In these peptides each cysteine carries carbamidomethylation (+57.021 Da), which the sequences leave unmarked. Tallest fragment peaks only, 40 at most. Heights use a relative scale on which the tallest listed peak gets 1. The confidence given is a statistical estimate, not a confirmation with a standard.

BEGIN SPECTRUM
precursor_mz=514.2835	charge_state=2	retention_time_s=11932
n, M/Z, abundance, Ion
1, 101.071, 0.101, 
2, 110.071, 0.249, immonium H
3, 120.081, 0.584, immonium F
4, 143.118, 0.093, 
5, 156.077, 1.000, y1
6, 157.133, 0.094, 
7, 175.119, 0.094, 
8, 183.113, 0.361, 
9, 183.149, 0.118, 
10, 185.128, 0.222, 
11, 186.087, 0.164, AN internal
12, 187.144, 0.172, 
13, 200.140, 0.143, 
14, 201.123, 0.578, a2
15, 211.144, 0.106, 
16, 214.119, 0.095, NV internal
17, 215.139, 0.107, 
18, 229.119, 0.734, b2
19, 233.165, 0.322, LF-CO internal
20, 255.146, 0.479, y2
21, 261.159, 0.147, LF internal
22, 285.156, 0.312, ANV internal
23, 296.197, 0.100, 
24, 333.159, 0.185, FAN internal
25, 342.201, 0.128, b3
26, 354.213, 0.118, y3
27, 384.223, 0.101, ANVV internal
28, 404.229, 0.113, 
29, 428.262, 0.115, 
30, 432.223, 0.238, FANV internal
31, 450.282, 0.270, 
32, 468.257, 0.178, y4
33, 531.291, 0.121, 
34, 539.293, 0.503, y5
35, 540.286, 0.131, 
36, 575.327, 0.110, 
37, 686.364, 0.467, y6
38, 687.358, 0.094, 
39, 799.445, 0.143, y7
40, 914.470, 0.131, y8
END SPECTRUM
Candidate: LDLFANVVH - near certain
Modifications: none | Formula: C48H74N12O13 | Theoretical neutral mass: 1026.5498 Da | Error: +2.5 ppm | Matched intensity: 72% | Organism: Homo sapiens | Order not shown by the fragments: none

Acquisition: Biological source: Homo sapiens. Experimental condition: material: formalin-fixed paraffin-embedded tumor tissue; clinical group: diffuse large B-cell lymphoma; mixed: patient tumor and super-SILAC cell line standard; extract: tryptic peptides, strong anion exchange fractionation. Ions fragmented via HCD.